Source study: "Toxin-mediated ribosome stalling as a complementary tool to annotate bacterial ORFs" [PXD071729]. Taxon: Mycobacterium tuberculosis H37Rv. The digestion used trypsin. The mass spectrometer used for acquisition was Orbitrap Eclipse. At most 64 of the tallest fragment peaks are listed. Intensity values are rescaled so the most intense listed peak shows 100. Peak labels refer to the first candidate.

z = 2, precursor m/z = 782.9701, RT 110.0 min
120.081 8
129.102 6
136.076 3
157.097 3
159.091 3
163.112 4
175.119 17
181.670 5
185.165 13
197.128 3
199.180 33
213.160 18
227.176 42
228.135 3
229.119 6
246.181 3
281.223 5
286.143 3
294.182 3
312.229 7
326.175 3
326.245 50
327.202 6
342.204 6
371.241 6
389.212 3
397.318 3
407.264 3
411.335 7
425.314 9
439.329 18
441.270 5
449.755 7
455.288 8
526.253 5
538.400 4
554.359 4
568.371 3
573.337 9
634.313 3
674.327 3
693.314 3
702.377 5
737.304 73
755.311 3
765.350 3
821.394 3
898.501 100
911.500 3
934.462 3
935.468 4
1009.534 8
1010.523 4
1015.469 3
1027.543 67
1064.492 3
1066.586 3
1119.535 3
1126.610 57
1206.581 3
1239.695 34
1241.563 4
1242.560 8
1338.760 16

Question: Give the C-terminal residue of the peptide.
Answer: Residue: arginine (R).

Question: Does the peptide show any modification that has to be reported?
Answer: No reportable modification.

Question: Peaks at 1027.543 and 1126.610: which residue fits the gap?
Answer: It works out to 99.067, which fits valine (V) (residue mass 99.068).

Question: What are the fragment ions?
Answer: 175.12 (y1 +R), 389.21 (y3 +VD), 573.34 (y5 +AI), 702.38 (y6 +E), 898.50 (y8 +PV), 449.76 (y8^2), 1027.54 (y9 +E), 1126.61 (y10 +V), 1239.70 (y11 +L), 1338.76 (y12 +V), 227.18 (b2 +LI), 326.25 (b3 +V), 439.33 (b4 +L), 538.40 (b5 +V), 1009.53 (y9-H2O), 1010.52 (y9-NH3), 199.18 (a2), 411.34 (a4), 185.17 (internal IV-CO), 197.13 (internal PV), 213.16 (internal IV), 229.12 (internal VE), 312.23 (internal VLV), 342.20 (internal LVE), 425.31 (internal IVLV), 441.27 (internal VLVE)

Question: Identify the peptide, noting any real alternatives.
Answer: LIVLVEPVEAIVDR, very high

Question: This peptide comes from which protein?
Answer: ATPase (Rv1444c, O06815), residues 84 to 97.

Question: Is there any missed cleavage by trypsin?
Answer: There are none.

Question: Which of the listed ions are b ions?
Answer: b2, b3, b4 and b5.